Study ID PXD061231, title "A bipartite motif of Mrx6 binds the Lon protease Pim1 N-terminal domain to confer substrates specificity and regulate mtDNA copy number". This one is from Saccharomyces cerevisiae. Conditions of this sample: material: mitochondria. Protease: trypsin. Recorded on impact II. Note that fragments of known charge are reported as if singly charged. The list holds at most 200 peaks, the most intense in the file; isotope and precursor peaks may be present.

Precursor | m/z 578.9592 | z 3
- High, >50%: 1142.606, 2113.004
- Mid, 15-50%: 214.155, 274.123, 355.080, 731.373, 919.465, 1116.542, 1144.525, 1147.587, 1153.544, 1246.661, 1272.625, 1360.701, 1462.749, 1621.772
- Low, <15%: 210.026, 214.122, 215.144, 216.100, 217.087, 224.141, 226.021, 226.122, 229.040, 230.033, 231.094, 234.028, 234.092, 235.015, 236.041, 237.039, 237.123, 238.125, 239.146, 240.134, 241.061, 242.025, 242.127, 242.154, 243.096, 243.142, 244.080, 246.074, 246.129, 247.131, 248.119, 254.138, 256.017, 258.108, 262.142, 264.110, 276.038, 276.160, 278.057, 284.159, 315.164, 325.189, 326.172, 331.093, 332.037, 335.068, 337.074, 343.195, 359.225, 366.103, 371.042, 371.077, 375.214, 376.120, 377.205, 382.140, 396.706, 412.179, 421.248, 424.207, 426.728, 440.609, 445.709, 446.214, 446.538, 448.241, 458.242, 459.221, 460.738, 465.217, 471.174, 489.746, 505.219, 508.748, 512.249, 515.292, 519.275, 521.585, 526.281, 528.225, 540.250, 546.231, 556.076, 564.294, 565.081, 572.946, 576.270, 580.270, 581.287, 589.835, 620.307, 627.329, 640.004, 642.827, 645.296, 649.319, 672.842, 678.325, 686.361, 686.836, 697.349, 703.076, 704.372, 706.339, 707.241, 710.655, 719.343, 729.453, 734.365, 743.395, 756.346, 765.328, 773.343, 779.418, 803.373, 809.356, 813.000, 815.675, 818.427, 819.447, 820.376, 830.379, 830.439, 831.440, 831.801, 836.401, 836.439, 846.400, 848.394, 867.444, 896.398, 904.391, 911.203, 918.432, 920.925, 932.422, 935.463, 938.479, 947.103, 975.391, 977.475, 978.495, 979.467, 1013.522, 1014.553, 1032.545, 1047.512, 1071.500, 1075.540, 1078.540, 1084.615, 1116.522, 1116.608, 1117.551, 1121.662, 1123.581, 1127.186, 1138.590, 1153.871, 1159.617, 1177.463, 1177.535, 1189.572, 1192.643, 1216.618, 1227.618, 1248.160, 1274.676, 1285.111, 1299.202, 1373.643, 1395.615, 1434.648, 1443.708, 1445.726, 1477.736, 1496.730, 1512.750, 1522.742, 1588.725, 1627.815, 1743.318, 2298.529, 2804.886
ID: LC(+57.02)TNVAVC(+57.02)IKGNETR
Match confidence: 0.99
Mods: carbamidomethylation on C2 and carbamidomethylation on C8
Formula: C70H123N23O24S2
Calculated monoisotopic mass: 1733.8553 Da
Mass error: +0.3 ppm
Cleavages seen: 10 of 14
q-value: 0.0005
Protein match: Large ribosomal subunit protein uL16m (MRPL16, P38064)
Organism: Saccharomyces cerevisiae
Neutral mass: 1733.856 Da
Peak assignments: 1147.59 [y10], 1621.77 [y14], 1360.70 [y12], 731.37 [y13++], 274.12 [b2], 1246.66 [y11], 246.13 [a2], 576.27 [y5], 1159.62 [b10], 704.37 [y6], 315.16 [int(TNV)], 1216.62 [b11], 977.48 [y8], 686.36 [y6-H2O], 572.95 [parent-H2O+++], 247.13 [a2 isotope], 918.43 [b8]